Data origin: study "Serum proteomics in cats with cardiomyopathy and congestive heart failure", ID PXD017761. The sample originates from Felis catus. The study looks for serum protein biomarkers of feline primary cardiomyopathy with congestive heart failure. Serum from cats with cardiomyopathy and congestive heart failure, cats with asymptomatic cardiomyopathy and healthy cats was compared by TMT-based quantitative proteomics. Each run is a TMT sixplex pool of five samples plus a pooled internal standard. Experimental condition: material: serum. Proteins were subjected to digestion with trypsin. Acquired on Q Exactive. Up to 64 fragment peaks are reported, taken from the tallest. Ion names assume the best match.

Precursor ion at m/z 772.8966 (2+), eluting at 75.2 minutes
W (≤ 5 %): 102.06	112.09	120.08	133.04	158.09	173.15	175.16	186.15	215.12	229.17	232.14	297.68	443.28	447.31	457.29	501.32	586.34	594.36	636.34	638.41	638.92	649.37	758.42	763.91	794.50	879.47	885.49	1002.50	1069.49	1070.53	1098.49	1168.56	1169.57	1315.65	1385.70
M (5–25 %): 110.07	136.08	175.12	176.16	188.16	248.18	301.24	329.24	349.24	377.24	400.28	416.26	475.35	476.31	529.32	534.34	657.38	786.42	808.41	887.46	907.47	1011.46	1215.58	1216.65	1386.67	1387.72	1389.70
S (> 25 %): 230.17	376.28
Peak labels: immonium E 102.06, immonium F 120.08, immonium C(cam) 133.04, tag ion 230.17, a1 349.24, y1 376.28, b1 377.24, y2 447.31, b2 476.31, y3 534.34, b3 636.34, y4 649.37, b6 1011.46, y7 1069.49, b7 1098.49, y8 1168.56, y8 isotope 1169.57
Peptide: (+229.16)-FVC(+57.02)MEDSAK(+229.16)
Confidence in the match: 0.99
Modifications: a TMT 6/10/11-plex tag on the N-terminus, carbamidomethylation on C3 and a TMT 6/10/11-plex tag on K9
Molecular formula: C61[13C]8H111N13[15N]2O20S2
Mass error: +0.4 ppm
Protein match: Albumin domain-containing protein (LOC101095098, A0ABI7XF01)
Position in protein: 473-481
Observed mass: 1543.779 Da
Residues whose order the peaks leave open: M4-E5
Likely also present: (+229.16)-VNVDEVGGEALGR/2 at m/z 772.42, with y1 175.12, y2 232.14, y4 416.26, b2 443.28, b4 657.38, y8 758.42, b5 786.42, b6 885.49, y9 887.46